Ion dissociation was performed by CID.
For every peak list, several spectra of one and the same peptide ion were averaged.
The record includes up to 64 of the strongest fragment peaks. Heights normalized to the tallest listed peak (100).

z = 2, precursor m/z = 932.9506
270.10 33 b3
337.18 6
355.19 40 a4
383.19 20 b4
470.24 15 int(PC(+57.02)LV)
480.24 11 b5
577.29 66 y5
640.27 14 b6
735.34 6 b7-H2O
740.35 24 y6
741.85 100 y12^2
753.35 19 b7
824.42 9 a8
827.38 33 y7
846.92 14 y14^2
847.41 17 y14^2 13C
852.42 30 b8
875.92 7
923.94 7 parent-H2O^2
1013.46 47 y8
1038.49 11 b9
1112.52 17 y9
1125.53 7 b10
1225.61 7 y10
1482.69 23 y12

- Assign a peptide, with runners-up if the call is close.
  - DGPLPC(+57.02)LVWSYPGEFK - 0.99

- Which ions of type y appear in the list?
  y5, y6, y7, y8, y9, y10, y12 and y14.

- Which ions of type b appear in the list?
  b3, b4, b5, b6, b7, b8, b9 and b10.

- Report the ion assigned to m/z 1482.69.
  m/z 1482.69 is y12: the last 12 residues (PCLVWSYPGEFK), charge 1+.